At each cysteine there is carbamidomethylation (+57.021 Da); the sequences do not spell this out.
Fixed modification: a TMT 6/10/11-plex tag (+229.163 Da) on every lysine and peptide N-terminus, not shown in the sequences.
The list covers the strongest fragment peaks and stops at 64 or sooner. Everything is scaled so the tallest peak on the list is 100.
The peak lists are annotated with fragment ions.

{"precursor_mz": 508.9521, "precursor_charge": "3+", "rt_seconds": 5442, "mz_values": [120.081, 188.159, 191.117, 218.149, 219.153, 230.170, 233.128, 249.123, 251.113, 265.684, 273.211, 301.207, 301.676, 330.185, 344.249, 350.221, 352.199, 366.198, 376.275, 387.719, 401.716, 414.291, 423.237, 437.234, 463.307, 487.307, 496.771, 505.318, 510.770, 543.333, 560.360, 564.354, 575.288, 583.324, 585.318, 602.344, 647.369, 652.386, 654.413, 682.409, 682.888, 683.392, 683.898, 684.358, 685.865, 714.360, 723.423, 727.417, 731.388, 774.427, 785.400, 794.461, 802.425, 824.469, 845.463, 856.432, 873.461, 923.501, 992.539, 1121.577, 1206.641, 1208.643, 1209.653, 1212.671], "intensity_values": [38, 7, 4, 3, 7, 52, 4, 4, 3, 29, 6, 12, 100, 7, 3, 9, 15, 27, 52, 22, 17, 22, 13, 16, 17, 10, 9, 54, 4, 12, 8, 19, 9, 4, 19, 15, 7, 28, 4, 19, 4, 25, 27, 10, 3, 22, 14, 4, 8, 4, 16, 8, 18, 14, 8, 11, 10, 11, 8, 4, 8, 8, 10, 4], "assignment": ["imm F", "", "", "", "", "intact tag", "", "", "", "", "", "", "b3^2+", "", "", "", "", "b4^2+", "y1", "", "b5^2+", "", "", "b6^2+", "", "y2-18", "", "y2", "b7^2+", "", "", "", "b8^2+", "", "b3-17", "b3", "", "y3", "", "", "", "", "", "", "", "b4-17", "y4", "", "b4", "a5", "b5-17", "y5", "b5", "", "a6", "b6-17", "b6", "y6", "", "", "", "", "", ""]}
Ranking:
1. RTDEAAFQ[+0.9840]K, 99%
Chemical formula: C61[13C]8H111N15[15N]2O21 | Error: -0.3 ppm | Backbone bonds with an ion: 6 of 8 | Neutral mass: 1523.834 Da | Order not fixed by the main ion series: R1-D3

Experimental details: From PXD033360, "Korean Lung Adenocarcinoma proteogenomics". Organism(s): Homo sapiens. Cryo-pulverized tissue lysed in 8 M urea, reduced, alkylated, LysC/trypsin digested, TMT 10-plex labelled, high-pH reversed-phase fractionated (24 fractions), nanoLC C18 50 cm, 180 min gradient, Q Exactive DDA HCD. Recorded for this sample: material: lung tissue; clinical group: never-smoker lung adenocarcinoma without EGFR or ALK alteration; extract: tryptic peptides, high-pH reversed-phase fraction, global proteome; fraction: 3. The digest was prepared with trypsin. Run on Q Exactive, fragmented with HCD.